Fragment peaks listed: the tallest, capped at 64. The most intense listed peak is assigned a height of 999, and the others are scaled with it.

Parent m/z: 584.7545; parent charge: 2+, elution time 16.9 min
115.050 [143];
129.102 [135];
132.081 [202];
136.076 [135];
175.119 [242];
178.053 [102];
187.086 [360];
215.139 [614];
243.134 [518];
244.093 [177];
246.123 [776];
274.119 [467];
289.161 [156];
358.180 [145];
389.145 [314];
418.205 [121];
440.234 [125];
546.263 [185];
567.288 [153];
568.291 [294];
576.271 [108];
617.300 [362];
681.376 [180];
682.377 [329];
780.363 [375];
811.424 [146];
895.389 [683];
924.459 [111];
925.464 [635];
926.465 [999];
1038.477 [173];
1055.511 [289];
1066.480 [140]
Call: SWDYAQEGGR
Estimated probability: 0.99
Modifications: none
Calculated monoisotopic mass: 1167.4945 Da
Share of listed intensity explained: 40%
Bond coverage: 7 of 9
Identified fragments: y1 175.119, y3 289.161, y4 418.205, y5 546.263, y6 617.300, y7 780.363, y8 895.389, b2 274.119, b3 389.145, a2 246.123, internal EGG 244.093, imm Y 136.076

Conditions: Protease: trypsin. The instrument in this experiment was Orbitrap Astral.